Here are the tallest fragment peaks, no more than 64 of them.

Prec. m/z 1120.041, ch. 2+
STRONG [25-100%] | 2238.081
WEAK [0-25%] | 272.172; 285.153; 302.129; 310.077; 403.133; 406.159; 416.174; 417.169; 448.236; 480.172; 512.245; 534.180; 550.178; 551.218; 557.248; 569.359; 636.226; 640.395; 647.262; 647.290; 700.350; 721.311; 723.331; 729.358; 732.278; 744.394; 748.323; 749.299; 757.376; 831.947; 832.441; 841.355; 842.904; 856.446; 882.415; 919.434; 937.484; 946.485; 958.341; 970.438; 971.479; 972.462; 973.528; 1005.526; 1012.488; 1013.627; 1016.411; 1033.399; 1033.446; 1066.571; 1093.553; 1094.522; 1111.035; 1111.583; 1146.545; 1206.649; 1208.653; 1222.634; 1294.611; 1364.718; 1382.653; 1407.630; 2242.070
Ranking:
1) DDNYAGIQGVLFNPSSIVDSK (confidence 90%)
Mods: none
Molecular formula: C98H151N25O35
Monoisotopic mass: 2238.0804 Da
Intensity explained: 24%
Bonds covered: 7 of 20
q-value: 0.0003
Taxon: Flavobacterium johnsoniae
Measured neutral mass: 2238.067 Da
Ion assignments:
  448.24 y(4)
  636.23 b(6)
  721.31 a(7)
  732.28 b(7)-NH3
  749.30 b(7)
  832.44 y(8)
  946.49 y(9)
  1033.45 b(10)
  1093.55 y(10)
  1111.04 precursor-H2O++
  1146.55 b(11)
  1206.65 y(11)
  1407.63 b(13)

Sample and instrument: The sample was sourced from Flavobacterium johnsoniae. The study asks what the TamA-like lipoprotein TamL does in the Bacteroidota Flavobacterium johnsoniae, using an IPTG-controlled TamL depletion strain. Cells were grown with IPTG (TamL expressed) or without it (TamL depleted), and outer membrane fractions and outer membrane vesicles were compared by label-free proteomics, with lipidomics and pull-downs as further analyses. The sample: medium: CYE medium. Protein cleavage by trypsin. Measurements were performed with timsTOF Pro as the instrument.